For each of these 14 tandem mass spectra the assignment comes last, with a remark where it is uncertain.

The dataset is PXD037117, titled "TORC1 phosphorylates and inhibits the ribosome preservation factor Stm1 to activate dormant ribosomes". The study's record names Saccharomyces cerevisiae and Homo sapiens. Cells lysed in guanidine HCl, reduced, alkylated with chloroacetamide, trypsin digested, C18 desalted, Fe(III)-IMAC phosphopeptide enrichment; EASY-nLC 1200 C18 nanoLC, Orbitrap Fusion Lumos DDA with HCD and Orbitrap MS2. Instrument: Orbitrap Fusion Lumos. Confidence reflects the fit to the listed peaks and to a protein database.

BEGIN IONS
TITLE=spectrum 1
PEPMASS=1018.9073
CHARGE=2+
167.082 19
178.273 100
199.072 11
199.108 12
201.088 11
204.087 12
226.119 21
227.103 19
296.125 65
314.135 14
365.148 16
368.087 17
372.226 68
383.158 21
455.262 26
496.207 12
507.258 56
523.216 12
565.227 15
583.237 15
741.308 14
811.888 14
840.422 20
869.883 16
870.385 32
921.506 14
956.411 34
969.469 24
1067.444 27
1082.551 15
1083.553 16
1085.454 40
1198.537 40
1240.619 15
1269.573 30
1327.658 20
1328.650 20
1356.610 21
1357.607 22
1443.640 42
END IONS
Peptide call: AES(ph)PESSAIESTQST(ph)PQK (prob. 0.85); alternatively AES(ph)PESSAIESTQS(ph)TPQK (prob. 0.10)
Localization is not certain.
Ion assignments (top candidate):
- 372.226: y3
- 296.125: PES-H2O internal
- 1443.640: y13
- 1198.537: y10
- 1085.454: y9
- 956.411: y8
- 870.385: y16-H3PO4^2+ iso1
- 1269.573: y11
- 1067.444: y9-H2O
- 455.262: y4-H3PO4
- 1357.607: y12 iso1
- 226.119: PQ internal
- 1356.610: y12
- 227.103: PE internal
- 368.087: b3
- 869.883: y16-H3PO4^2+
- 583.237: b6-H3PO4
- 314.135: PES internal
- 741.308: b8-H3PO4
- 199.108: PE-CO internal
- 496.207: b5-H3PO4
- 201.088: b2

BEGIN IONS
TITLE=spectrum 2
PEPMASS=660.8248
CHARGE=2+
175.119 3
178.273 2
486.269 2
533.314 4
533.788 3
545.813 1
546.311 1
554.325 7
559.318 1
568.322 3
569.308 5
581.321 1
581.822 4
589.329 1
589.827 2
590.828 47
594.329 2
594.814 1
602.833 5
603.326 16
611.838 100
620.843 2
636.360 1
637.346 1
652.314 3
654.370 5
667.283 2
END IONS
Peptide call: not identified

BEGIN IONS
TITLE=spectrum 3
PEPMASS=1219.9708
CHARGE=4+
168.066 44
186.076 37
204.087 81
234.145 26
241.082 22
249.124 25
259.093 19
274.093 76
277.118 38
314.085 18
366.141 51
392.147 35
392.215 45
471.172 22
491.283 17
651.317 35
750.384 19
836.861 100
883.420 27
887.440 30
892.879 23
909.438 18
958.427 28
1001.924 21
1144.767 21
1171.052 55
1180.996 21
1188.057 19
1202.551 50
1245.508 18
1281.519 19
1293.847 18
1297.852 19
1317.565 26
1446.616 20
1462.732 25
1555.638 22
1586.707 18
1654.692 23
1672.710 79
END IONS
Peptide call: none found

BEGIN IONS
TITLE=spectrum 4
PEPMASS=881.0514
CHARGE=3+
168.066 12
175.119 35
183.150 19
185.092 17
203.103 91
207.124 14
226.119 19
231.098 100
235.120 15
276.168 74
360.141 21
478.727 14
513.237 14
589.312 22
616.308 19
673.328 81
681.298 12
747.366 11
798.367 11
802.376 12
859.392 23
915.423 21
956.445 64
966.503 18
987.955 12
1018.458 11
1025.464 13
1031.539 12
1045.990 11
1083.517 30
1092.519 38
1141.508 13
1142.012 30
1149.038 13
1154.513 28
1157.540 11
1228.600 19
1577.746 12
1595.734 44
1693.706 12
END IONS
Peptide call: TEEPLGSPHPSGTVES(ph)PGEGPQDTR (prob. 0.98)
Ion assignments:
- 231.098: b2
- 203.103: a2
- 673.328: y6
- 276.168: y2
- 956.445: y9
- 1595.734: y16-H3PO4
- 1092.519: y22-H3PO4^2+
- 175.119: y1
- 1142.012: y22^2+ iso1
- 1154.513: y11-H3PO4
- 859.392: y8
- 589.312: PLGSPH internal
- 360.141: b3
- 915.423: y18-H3PO4^2+
- 226.119: PQ internal
- 616.308: y5
- 185.092: SP internal
- 235.120: PH internal
- 478.727: y9^2+
- 207.124: PH-CO internal
- 513.237: y10-H3PO4^2+
- 1025.464: y10-H3PO4
- 1141.508: y22^2+
- 802.376: y7
- 1693.706: y16
- 798.367: y16-H3PO4^2+

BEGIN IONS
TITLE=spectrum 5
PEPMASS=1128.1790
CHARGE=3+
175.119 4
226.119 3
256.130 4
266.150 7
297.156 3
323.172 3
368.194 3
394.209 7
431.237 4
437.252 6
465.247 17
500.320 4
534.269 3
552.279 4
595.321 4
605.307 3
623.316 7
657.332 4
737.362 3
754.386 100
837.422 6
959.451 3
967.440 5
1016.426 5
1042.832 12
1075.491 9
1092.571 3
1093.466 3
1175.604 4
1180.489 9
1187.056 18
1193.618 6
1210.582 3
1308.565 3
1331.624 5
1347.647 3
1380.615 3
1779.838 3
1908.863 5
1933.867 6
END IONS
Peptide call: unknown

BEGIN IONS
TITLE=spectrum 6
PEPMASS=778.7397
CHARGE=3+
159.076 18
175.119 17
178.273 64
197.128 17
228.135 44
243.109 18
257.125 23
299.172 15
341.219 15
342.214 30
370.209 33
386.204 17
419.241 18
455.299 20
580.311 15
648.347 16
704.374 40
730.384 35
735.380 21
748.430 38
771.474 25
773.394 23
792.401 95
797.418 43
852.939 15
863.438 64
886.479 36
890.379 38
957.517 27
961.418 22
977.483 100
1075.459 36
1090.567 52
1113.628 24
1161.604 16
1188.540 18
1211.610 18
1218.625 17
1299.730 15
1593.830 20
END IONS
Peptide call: none found

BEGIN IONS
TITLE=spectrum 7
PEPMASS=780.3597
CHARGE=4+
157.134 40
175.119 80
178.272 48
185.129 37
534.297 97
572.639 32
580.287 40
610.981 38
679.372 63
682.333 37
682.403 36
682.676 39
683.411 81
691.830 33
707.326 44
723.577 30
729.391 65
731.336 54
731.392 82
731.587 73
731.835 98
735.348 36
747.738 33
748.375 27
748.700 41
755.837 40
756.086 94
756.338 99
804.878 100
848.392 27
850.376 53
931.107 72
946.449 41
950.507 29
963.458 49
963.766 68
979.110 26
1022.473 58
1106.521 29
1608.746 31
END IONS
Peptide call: not identified

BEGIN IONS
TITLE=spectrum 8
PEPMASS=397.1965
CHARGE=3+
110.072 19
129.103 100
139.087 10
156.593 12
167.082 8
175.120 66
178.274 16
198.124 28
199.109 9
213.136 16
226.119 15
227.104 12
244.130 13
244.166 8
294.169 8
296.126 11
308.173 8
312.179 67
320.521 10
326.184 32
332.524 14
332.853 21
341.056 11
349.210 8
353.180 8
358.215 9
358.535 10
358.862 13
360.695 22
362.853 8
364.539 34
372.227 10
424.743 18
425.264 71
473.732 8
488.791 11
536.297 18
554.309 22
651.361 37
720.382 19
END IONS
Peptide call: no confident match

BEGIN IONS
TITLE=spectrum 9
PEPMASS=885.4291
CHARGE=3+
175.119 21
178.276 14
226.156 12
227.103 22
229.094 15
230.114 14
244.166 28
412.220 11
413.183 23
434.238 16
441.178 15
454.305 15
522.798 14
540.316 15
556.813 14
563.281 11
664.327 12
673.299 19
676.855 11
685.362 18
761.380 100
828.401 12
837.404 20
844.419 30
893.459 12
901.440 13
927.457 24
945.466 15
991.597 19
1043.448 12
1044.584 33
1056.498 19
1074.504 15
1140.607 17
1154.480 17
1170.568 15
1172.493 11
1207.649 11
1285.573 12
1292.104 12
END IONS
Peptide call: KPDAKPENFITQIETT(ph)PTETASR (prob. 0.95)
Ion assignments:
- 761.380: y7
- 844.419: y8-H3PO4
- 227.103: PE internal
- 175.119: y1
- 685.362: b12^2+
- 1140.607: b10
- 1154.480: y10-H2O
- 434.238: y4
- 1074.504: y10-H3PO4
- 945.466: y9-H3PO4
- 540.316: b5
- 230.114: TQ internal
- 1043.448: y9
- 664.327: y6
- 226.156: b2
- 1285.573: y11
- 563.281: y5
- 1172.493: y10
- 676.855: b12-NH3^2+
- 412.220: b4

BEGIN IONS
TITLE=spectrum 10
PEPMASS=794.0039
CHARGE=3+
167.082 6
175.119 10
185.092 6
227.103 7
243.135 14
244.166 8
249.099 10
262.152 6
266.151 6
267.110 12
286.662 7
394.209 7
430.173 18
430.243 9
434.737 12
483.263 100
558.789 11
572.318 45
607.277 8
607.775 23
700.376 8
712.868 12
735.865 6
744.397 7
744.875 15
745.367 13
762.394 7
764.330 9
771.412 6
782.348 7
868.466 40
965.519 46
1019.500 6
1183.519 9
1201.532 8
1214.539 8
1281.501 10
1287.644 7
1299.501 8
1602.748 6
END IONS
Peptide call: EHYPVS(ph)SPSS(ph)PSPPAQPGGVSR (prob. 0.30); alternatively EHYPVSS(ph)PSS(ph)PSPPAQPGGVSR (prob. 0.25); alternatively EHYPVS(ph)SPS(ph)SPSPPAQPGGVSR (prob. 0.10); alternatively EHYPVSS(ph)PS(ph)SPSPPAQPGGVSR (prob. 0.05)
Localization is not certain.
Ion assignments (top candidate):
- 483.263: y10^2+
- 965.519: y10
- 572.318: y6
- 868.466: y9
- 430.173: b3
- 267.110: b2
- 434.737: y9^2+
- 175.119: y1
- 249.099: b2-H2O
- 700.376: y7
- 782.348: b7-H3PO4
- 394.209: PPAQ internal
- 286.662: y6^2+
- 185.092: SP internal
- 266.151: PPA internal
- 262.152: y2
- 771.412: y8
- 167.082: SP-H2O internal

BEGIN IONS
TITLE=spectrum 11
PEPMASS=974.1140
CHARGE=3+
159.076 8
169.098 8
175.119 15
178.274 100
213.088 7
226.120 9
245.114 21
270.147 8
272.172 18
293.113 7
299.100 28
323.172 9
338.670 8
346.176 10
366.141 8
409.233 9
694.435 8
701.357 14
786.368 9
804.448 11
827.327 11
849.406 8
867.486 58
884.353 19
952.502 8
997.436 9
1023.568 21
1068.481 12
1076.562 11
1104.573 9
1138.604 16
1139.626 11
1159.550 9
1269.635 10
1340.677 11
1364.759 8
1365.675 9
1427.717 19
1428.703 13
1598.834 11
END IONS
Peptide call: unidentified

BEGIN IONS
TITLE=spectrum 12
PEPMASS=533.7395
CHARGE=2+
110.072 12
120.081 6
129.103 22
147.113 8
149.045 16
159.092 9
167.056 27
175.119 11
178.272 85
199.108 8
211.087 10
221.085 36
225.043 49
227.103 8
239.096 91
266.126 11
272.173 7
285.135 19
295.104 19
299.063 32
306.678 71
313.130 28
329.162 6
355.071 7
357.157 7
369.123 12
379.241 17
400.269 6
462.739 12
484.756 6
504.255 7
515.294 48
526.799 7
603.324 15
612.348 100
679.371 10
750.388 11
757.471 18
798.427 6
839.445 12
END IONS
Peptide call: TS(ph)WPPATAR (prob. 0.50); alternatively T(ph)SWPPATAR (prob. 0.50)
Localization is not certain.
Ion assignments (top candidate):
- 612.348: y6
- 306.678: y6^2+
- 515.294: y5
- 175.119: y1
- 159.092: immonium W
- 357.157: b3-H3PO4
- 798.427: y7
- 484.756: parent-H3PO4^2+

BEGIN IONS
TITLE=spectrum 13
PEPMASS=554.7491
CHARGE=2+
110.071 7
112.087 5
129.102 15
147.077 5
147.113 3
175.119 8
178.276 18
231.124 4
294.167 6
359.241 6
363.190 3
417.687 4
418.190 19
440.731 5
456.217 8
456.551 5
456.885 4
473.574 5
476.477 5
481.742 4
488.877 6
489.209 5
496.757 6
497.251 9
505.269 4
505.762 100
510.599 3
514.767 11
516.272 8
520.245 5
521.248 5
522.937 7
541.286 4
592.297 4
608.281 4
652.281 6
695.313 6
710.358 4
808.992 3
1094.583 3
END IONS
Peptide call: RHS(ph)SSDLAR (prob. 0.45); alternatively RHSSS(ph)DLAR (prob. 0.30); alternatively RHSS(ph)SDLAR (prob. 0.20)
Localization is not certain.
Ion assignments (top candidate):
- 505.762: parent-H3PO4^2+
- 175.119: y1
- 110.071: immonium H
- 652.281: b6-H3PO4
- 294.167: b2
- 359.241: y3
- 112.087: immonium R-NH3
- 363.190: b3-H3PO4

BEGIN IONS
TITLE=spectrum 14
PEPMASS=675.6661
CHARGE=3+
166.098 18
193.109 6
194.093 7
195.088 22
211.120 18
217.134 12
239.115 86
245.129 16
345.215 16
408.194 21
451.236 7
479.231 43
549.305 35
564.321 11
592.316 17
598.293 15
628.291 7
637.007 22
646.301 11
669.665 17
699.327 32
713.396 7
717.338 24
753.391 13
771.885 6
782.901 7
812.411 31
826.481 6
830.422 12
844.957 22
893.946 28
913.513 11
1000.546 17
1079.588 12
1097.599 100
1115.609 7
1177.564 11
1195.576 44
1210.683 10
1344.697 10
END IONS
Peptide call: HTPFYALPSSLERT(ph)PTK (prob. 0.90); alternatively HTPFYALPSSLERTPT(ph)K (prob. 0.05)
Localization is not certain.
Ion assignments (top candidate):
- 1097.599: y10-H3PO4
- 239.115: b2
- 1195.576: y10
- 479.231: PFYA internal
- 549.305: y10-H3PO4^2+
- 699.327: b6-H2O
- 812.411: b7-H2O
- 893.946: y15^2+
- 717.338: b6
- 844.957: y15-H3PO4^2+
- 408.194: PFY internal
- 211.120: a2
- 669.665: parent-H2O^3+
- 592.316: PFYAL internal
- 1000.546: y9-H3PO4
- 345.215: y3
- 245.129: PF internal
- 598.293: y10^2+
- 830.422: b7
- 217.134: PF-CO internal
- 1177.564: y10-H2O
- 646.301: b5
- 913.513: y8-H3PO4
- 1210.683: y11-H3PO4
- 628.291: b5-H2O
- 713.396: y6-H3PO4
- 826.481: y7-H3PO4
- 771.885: y13^2+